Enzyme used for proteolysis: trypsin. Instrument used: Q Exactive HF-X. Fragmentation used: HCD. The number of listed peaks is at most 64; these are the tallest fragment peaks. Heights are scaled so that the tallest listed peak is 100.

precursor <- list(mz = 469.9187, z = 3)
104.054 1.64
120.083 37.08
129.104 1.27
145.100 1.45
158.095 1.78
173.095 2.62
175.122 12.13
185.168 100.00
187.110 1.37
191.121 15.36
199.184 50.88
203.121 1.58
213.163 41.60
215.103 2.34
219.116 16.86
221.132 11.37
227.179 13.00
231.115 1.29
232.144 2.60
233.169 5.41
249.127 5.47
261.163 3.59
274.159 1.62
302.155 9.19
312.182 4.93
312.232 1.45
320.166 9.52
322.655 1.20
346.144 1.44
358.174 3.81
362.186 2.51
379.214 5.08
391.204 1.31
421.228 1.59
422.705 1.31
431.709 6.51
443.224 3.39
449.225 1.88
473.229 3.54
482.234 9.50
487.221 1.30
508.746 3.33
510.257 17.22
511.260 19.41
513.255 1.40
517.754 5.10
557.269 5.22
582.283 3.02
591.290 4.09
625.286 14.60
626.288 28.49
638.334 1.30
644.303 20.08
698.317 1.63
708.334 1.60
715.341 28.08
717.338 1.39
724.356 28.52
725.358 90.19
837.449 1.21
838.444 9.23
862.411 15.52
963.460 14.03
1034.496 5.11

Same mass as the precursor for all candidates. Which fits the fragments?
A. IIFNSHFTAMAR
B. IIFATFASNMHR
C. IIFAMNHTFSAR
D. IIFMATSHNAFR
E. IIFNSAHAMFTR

Choice B (IIFATFASNMHR).

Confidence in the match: near certain
Peaks accounted for: 104.054 is M immonium, 120.083 is F immonium, 158.095 is y1-NH3, 175.122 is y1, 199.184 is a2, 227.179 is b2, 302.155 is int(FAT-H2O), 312.182 is y2, 320.166 is int(FAT), 322.655 is y5++, 358.174 is y6++, 391.204 is int(ATFA), 422.705 is y7-H2O++, 431.709 is y7++, 443.224 is y3, 473.229 is y8-H2O++, 482.234 is y8++, 508.746 is y9-H2O++, 517.754 is y9++, 557.269 is y4, 582.283 is y10-H2O++, 591.290 is y10++, 626.288 is y5-H2O, 644.303 is y5, 698.317 is y6-NH3, 715.341 is y6, 862.411 is y7, 963.460 is y8, 1034.496 is y9
Likely also present: VIVDMFGR (2+), giving 213.163 is b2, 232.144 is y2, 312.232 is b3, 379.214 is y3, 510.257 is y4, 625.286 is y5, 724.356 is y6